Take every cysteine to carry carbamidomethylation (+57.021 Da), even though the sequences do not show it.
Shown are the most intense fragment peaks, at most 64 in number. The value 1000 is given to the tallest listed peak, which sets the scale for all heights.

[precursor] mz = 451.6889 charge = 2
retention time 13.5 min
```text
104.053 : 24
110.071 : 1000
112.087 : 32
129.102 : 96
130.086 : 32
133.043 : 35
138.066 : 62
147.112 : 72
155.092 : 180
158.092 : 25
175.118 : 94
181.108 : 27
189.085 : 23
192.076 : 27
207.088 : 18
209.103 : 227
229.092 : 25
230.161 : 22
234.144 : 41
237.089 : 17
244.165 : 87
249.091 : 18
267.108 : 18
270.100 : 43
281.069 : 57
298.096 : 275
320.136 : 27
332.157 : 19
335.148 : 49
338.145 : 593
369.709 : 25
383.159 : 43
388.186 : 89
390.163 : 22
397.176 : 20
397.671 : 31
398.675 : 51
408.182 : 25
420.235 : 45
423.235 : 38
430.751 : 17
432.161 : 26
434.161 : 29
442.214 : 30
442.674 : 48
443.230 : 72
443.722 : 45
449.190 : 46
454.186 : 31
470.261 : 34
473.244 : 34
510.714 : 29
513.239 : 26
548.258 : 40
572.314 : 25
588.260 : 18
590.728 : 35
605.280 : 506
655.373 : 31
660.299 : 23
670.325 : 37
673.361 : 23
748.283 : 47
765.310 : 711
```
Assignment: HCGVCNR (98%)
Calculated monoisotopic mass: 901.3647 Da
Precursor mass error: -1.6 ppm
Cleavages seen: 5 of 6
Source protein: Palmitoyltransferase ZDHHC17 (ZDHHC17, Q8IUH5)
Species: Homo sapiens
Neutral mass: 901.363 Da
What each peak is:
```text
104.053 : 24 unknown
110.071 : 1000 immonium H
112.087 : 32 immonium R-NH3
129.102 : 96 unknown
130.086 : 32 unknown
133.043 : 35 immonium C(cam)
138.066 : 62 unknown
147.112 : 72 unknown
155.092 : 180 unknown
158.092 : 25 y(1)-NH3
175.118 : 94 y(1)
181.108 : 27 unknown
189.085 : 23 unknown
192.076 : 27 unknown
207.088 : 18 unknown
209.103 : 227 unknown
229.092 : 25 unknown
230.161 : 22 unknown
234.144 : 41 unknown
237.089 : 17 unknown
244.165 : 87 unknown
249.091 : 18 unknown
267.108 : 18 unknown
270.100 : 43 a(2)
281.069 : 57 unknown
298.096 : 275 b(2)
320.136 : 27 unknown
332.157 : 19 unknown
335.148 : 49 unknown
338.145 : 593 unknown
369.709 : 25 unknown
383.159 : 43 y(6)++
388.186 : 89 unknown
390.163 : 22 unknown
397.176 : 20 unknown
397.671 : 31 unknown
398.675 : 51 unknown
408.182 : 25 unknown
420.235 : 45 unknown
423.235 : 38 unknown
430.751 : 17 unknown
432.161 : 26 y(3)-NH3
434.161 : 29 unknown
442.214 : 30 unknown
442.674 : 48 unknown
443.230 : 72 unknown
443.722 : 45 unknown
449.190 : 46 y(3)
454.186 : 31 b(4)
470.261 : 34 unknown
473.244 : 34 unknown
510.714 : 29 unknown
513.239 : 26 unknown
548.258 : 40 y(4)
572.314 : 25 unknown
588.260 : 18 y(5)-NH3
590.728 : 35 unknown
605.280 : 506 y(5)
655.373 : 31 unknown
660.299 : 23 unknown
670.325 : 37 unknown
673.361 : 23 unknown
748.283 : 47 y(6)-NH3
765.310 : 711 y(6)
```

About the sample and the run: The sample is from Homo sapiens. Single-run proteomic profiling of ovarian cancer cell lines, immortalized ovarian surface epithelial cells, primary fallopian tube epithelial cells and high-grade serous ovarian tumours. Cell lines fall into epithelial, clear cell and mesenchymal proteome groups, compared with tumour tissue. Experimental condition: material: cell line; strain: 59M. The sample was digested using trypsin. The fragmentation method was HCD.